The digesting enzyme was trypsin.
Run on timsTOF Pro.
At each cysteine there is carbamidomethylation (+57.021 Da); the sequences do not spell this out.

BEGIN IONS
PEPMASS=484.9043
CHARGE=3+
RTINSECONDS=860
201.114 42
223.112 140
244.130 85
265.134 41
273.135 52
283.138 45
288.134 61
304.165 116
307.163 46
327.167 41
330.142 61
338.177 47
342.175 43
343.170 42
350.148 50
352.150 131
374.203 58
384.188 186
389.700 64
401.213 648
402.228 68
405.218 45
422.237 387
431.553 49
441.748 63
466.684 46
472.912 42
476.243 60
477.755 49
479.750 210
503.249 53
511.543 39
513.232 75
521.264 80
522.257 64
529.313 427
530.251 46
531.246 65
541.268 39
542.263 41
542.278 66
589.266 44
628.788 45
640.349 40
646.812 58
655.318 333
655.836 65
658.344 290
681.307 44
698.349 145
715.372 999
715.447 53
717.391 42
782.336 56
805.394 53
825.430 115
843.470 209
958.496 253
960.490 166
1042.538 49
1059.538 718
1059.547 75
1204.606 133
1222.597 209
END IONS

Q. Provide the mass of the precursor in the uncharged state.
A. The calculation (m/z − 1.00728) × 3 returns 1451.691 Da.

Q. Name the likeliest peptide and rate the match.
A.
1. [Acetyl]-TSYTDKGEKPER | 99%

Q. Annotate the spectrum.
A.
- 304.165: y2
- 401.213: y3
- 201.114: y3++
- 529.313: y4
- 658.344: y5
- 715.372: y6
- 843.470: y7
- 422.237: y7++
- 958.496: y8
- 479.750: y8++
- 1059.547: y9
- 1222.597: y10
- 655.318: y11++
- 384.188: y3-NH3
- 640.349: y5-H2O
- 698.349: y6-NH3
- 521.264: y9-H2O++
- 1204.606: y10-H2O
- 646.812: y11-NH3++
- 244.130: int(DK)
- 352.150: int(SYT)

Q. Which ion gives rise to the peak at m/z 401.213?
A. m/z 401.213 is y3: the last 3 residues (PER), charge 1+.